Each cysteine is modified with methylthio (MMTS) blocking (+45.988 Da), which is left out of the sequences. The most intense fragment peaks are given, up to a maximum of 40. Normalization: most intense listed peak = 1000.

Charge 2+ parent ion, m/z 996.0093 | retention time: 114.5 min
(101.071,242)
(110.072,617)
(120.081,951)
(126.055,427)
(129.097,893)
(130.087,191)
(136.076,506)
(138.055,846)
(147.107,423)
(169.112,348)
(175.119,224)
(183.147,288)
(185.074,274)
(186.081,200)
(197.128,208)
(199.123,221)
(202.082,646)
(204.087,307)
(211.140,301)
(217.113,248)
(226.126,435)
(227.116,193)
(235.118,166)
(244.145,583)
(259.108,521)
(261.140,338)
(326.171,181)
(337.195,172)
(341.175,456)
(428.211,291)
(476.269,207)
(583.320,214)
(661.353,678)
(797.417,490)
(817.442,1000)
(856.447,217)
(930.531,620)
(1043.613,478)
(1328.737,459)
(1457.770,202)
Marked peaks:
y_4	476.269
y_6 +GQ	661.353
y_8 +GV	817.442
y_9 +I	930.531
y_10 +I	1043.613
y_13 +GDI	1328.737
y_14 +E	1457.770
b_2 +NS	202.082
b_3 +G	259.108
y_1-NH3	130.087
imm Q	101.071
imm F	120.081
Assignment: NSGFQEGDIIIGVGQSEIK
Match probability: 0.99
Mods: none; Error: +1.7 ppm; Bonds covered: 9 of 18

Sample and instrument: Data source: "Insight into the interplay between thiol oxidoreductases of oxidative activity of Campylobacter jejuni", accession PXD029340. Taxon: Campylobacter jejuni subsp. jejuni 81116. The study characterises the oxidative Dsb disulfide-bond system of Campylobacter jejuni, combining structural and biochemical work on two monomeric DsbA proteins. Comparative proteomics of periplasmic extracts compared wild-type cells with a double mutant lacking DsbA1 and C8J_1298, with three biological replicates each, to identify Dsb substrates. Sample details: strain: 81116; genome: CP000814; material: cells; extract: periplasmic proteins (osmotic shock, TCA precipitation); medium: BHI with 5% fetal bovine serum; time: 16-18 h; setting: microaerobic, 37 °C. The sample was digested using trypsin. The peptides were measured on Q Exactive.